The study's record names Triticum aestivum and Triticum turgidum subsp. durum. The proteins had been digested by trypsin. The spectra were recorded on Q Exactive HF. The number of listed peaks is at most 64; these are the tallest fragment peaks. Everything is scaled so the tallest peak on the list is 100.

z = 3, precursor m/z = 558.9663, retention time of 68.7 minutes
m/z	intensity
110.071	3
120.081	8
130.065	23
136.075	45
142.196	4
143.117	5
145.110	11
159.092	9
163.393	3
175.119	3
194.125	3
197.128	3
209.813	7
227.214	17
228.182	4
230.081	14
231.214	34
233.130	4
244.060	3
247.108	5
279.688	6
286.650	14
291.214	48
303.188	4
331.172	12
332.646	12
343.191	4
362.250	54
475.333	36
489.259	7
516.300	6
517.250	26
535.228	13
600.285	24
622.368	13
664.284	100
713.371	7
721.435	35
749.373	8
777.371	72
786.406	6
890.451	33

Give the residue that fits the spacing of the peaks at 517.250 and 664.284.
A residue mass of 147.035, that of methionine (M) with oxidation, matches the observed gap of 147.034.

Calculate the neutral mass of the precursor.
1673.877 Da, where the mass equals 3 times (m/z − 1.00728).

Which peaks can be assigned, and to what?
- y1 +K[iTRAQ4plex], 291.214
- y2 +A, 362.250
- y3 +L, 475.333
- y4 +M[Oxidation], 622.368
- b2 +[iTRAQ4plex]-GE, 331.172
- b3 +W, 517.250
- b4 +M[Oxidation], 664.284
- b5 +L, 777.371
- b6 +L, 890.451
- y5-CH4SO, 721.435
- b4-CH4SO, 600.285
- b5-CH4SO, 713.371
- a3, 489.259
- a5, 749.373
- Y immonium, 136.075
- W immonium, 159.092
- cleaved tag, 145.110

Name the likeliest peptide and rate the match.
[iTRAQ4plex]-GEWM[Oxidation]LLYM[Oxidation]LAK[iTRAQ4plex] (0.99)

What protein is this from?
Caleosin (TRITD_2Bv1G189460, A0A9R1PUL2, Triticum turgidum), residues 256 to 266 (other genes whose proteins hold it: 2).

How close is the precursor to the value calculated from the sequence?
By calculation the m/z is 558.9661, which means an error of +0.4 ppm.

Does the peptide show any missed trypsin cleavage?
There are none.

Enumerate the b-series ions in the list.
b2, b3, b4, b5 and b6.